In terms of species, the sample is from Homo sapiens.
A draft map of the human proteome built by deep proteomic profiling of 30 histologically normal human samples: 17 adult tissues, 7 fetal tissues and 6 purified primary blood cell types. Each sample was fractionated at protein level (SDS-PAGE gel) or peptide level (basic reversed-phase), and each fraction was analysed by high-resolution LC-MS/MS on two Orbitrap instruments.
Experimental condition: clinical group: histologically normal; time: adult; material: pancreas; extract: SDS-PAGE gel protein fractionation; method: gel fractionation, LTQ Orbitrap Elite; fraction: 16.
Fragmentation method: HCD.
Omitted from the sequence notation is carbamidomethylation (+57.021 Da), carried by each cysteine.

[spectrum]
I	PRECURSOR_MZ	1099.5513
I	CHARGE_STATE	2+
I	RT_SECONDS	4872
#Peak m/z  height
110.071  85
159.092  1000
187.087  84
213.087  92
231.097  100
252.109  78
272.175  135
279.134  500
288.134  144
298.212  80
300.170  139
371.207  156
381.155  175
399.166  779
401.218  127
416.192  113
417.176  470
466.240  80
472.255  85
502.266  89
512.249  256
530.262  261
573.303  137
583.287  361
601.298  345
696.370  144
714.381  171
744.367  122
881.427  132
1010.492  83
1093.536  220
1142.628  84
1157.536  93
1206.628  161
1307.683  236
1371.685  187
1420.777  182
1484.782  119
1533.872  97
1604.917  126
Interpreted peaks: 110.071 (imm. H), 159.092 (imm. W), 213.087 (b2-H2O), 231.097 (b2), 252.109 (int NH), 272.175 (int WL-CO), 279.134 (y2), 288.134 (int TW), 298.212 (int LAL), 300.170 (int WL), 371.207 (int WLA), 399.166 (b3-H2O), 401.218 (int TWL), 416.192 (y3), 417.176 (b3), 466.240 (int HTLN), 472.255 (int TWLA), 502.266 (a4), 512.249 (b4-H2O), 530.262 (b4), 573.303 (a5), 583.287 (b5-H2O), 601.298 (b5), 696.370 (b6-H2O), 714.381 (b6), 744.367 (y6), 881.427 (y7)
Plausible peptides:
- ETWLALLTIM[+15.9949]EHTLNHPY, 99%
Modified residues: oxidation on M10
Elemental formula: C101H152N24O29S
Calculated monoisotopic mass: 2197.0878 Da
Matched intensity: 77%
Bonds covered: 9 of 17
Protein match: Carboxypeptidase A1 (CPA1, P15085)
Protein positions: 402-419
Taxon: Homo sapiens
Observed mass: 2197.088 Da